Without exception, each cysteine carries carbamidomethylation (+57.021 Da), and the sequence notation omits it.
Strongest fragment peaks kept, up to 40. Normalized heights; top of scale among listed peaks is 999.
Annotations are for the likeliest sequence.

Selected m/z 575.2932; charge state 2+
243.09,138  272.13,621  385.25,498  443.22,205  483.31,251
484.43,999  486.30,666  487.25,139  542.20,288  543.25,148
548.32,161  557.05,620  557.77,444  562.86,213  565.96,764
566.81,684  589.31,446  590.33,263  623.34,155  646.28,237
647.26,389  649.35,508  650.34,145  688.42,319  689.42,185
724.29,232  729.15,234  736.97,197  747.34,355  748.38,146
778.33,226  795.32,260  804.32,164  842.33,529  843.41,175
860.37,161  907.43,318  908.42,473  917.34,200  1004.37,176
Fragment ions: 272.13 (y2+) | 385.25 (y3+) | 486.30 (y4+) | 649.35 (y5+) | 778.33 (y6+) | 907.43 (y7+) | 243.09 (b2+) | 646.28 (b5-H2O+) | 747.34 (b6-H2O+) | 860.37 (b7-H2O+) | 565.96 (precursor-H2O++) | 487.25 (y4+ isotope) | 650.34 (y5+ isotope) | 748.38 (b6-H2O+ isotope)
Sequence: EIEEYTLPR
P(correct): 99%
Chemical formula: C51H80N12O18
Precursor error: +0.4 ppm
Backbone bonds with an ion: 6 of 8
Protein match: PIFI-like Ig-like domain-containing protein (KP509_02G104100, A0A8T2V9C9)
Position in protein: 68-76
Organism: Ceratopteris richardii
Observed mass: 1148.572 Da
Order taken from the database: E1-I2, P8-R9

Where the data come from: Source organism: Ceratopteris richardii. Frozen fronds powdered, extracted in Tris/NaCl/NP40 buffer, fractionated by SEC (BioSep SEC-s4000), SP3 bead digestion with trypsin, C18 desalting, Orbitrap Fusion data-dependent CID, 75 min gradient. Digestion: trypsin. Mass spectrometer: Orbitrap Fusion. Fragments were measured at unit resolution, so match them within 0.5 m/z.